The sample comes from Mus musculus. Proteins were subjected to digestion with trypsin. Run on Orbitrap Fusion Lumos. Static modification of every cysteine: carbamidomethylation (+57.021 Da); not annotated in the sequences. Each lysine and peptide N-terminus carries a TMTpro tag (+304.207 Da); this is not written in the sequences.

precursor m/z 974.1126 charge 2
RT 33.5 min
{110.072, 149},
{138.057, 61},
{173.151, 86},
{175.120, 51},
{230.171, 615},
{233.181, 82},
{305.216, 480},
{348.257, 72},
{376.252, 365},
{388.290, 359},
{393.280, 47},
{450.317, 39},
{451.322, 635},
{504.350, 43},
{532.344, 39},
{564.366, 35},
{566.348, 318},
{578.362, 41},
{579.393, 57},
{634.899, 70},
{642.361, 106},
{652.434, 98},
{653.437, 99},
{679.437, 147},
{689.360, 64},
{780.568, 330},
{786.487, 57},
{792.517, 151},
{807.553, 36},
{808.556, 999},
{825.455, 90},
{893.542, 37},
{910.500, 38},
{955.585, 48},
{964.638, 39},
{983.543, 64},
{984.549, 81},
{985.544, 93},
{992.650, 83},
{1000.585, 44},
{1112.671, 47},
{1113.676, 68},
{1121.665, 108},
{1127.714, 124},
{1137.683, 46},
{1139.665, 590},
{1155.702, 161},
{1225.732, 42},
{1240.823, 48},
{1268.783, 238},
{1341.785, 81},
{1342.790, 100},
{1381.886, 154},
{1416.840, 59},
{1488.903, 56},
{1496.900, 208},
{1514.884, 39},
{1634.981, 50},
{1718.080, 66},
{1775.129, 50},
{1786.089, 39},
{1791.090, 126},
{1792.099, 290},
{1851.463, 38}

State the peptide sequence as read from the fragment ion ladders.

The precursor is at m/z 974.1126, its charge is 2+, and its neutral mass is 1946.211 Da.

Take water plus a proton (19.018) as the start and read the y series from the C-terminus:
y1 451.322: +432.304 = K(+304.21)
y2 566.348: +115.026 = D
y3 679.437: +113.089 = L/I
y4 792.517: +113.080 = L/I
y5 955.585: +163.068 = Y
y7 1139.665: +184.080 = a gap that may be P + S (this step gives no order)
Between the last y ion and the whole peptide (MH+): 807.55 = a gap that may be A + K(+304.21), after taking off the terminal +304.21 (this step gives no order)

The b ladder begins at 1.007 (a proton) and is read from the N-terminus:
b1 376.252: +375.245 = A with the terminal +304.21
b2 808.556: +432.304 = K(+304.21)
b4 992.650: +184.094 = a gap that may be P + S (this step gives no order)
b5 1155.702: +163.052 = Y
b6 1268.783: +113.081 = L/I
b7 1381.886: +113.103 = L/I
b8 1496.900: +115.014 = D
The last b ion falls 432.31 short of MH+ minus water, which corresponds to K(+304.21)

Partial sequence: AK(184.094 Da)YLLDK. Leu and Ile weigh the same, so both are written L.

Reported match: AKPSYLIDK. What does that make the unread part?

- PS: calculated 184.085, observed 184.094
Total: 1946.202 Da calculated, 1946.211 Da from the precursor.

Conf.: high, 99%
Peak assignments: whole tag 305.216 | a1 348.257 | b1 376.252 | y1 451.322 | y2 566.348 | b5^2+ 578.362 | b6^2+ 634.899 | y3 679.437 | a2 780.568 | y8^2+ 786.487 | y4 792.517 | b2 808.556 | y5 955.585 | b4 992.650 | y7-H2O 1121.665 | a5 1127.714 | b5-H2O 1137.683 | y7 1139.665 | b5 1155.702 | b6 1268.783 | b7 1381.886 | b8 1496.900